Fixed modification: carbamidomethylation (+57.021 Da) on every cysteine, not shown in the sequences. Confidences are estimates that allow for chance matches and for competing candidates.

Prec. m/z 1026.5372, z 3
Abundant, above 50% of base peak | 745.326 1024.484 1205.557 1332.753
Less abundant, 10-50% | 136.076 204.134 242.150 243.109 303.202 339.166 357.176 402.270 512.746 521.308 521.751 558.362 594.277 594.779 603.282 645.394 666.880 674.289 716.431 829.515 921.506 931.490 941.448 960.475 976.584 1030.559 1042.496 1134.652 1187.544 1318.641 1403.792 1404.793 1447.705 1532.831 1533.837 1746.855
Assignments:
- y14, 1332.75
- b7, 745.33
- b11, 1205.56
- b10-H2O, 1024.48
- b10, 1042.50
- imm Y, 136.08
- y8, 716.43
- b12, 1318.64
- b9, 941.45
- b11-H2O^2 M+1, 594.78
- b11-H2O^2, 594.28
- y7, 645.39
- b6, 674.29
- b11-H2O, 1187.54
- b11^2, 603.28
- y3, 303.20
- y15 M+1, 1404.79
- y2, 204.13
- y14^2, 666.88
- y16 M+1, 1533.84
- y12, 1134.65
- y15, 1403.79
- IQ internal, 242.15
- y4, 402.27
- y9, 829.52
- b10^2, 521.75
- b10-H2O^2, 512.75
- y16, 1532.83
- QVE-H2O internal, 339.17
- y6, 558.36
- y10, 976.58
- QVE internal, 357.18
Proposed sequence: TTNGHYAPVTYIQVEAPTGTFIASGVVVGK (almost certain)
Modifications: none; Theoretical neutral mass: 3076.5870 Da; Precursor mass error: +0.9 ppm; Matched intensity: 87%; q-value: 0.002; From protein: Glutamyl endopeptidase (sspA, P0C1U8); Taxon: Staphylococcus aureus; Termini: one end was not made by the enzyme

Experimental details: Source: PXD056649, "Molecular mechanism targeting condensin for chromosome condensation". Organism(s): Saccharomyces cerevisiae. Proteolysis: trypsin. The measurements were made on Orbitrap Fusion Lumos.